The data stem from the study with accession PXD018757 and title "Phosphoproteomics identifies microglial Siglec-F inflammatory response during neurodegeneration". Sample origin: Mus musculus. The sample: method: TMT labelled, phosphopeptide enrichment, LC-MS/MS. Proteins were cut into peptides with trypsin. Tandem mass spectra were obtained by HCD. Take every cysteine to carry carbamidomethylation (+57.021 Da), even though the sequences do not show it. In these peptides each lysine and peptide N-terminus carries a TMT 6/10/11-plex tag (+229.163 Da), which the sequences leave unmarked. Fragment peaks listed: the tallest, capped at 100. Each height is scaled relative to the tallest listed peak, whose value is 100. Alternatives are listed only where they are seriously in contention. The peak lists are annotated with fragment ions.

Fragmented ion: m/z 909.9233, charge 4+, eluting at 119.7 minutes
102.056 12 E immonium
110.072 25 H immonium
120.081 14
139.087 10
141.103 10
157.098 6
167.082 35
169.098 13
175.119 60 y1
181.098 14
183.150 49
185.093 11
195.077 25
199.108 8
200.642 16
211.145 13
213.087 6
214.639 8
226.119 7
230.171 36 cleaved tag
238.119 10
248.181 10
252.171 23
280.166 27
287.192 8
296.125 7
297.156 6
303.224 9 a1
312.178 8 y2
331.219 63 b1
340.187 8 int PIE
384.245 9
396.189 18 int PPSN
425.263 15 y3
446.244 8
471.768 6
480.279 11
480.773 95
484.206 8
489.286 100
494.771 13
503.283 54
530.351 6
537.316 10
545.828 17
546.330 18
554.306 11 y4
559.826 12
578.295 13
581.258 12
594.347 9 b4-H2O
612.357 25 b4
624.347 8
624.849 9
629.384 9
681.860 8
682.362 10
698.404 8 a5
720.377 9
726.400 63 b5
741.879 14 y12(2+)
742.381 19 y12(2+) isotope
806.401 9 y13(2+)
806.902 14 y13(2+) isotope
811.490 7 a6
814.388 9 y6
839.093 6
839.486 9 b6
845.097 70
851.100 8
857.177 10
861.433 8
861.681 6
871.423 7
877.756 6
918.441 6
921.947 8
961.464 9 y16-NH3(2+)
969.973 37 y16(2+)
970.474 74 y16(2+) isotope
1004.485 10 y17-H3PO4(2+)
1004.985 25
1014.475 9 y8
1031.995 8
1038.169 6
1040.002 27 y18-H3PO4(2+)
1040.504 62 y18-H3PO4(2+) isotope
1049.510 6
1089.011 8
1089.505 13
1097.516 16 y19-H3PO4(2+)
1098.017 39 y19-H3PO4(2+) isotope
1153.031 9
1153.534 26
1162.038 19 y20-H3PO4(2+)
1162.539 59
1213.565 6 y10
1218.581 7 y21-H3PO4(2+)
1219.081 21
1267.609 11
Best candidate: TPPSNLS[Phospho]PIEDAS[Phospho]PTEELRQAAEMEELHR (almost certain, 98%)
Elemental formula: C144[13C]4H241N40[15N]O59P2S; Theoretical neutral mass: 3635.6419 Da; Precursor mass error: +6.1 ppm; Share of listed intensity explained: 41%; Neutral mass: 3635.664 Da; Residues the ladder does not order: P2-S4, S7-S13, P14-E16, L18-R19, Q20-A21, A22-E23, M24-E25